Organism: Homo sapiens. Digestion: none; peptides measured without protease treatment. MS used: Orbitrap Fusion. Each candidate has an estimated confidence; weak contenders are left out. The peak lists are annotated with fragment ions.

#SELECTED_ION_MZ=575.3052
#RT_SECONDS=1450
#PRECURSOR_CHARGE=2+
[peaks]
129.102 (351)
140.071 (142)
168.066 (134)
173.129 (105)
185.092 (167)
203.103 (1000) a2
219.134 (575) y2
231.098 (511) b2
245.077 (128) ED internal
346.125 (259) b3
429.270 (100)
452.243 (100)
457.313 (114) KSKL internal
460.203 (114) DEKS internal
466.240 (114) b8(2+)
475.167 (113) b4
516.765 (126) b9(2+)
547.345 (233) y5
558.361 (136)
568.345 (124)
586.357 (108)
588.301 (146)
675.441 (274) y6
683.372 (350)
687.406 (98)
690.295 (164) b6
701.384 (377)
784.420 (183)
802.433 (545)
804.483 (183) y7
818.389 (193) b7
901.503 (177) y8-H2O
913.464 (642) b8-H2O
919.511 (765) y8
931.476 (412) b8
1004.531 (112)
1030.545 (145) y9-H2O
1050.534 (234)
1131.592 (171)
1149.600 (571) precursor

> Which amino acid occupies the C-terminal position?
V = valine.

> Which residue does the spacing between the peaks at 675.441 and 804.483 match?
Measured gap 129.042 versus residue mass 129.043: a match to glutamate (E).

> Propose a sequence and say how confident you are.
TEDEKSKLTV
Confidence: firm, 99%

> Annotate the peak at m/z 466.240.
m/z 466.240 is due to b8(2+), that is, the first 8 residues (TEDEKSKL), charge 2+.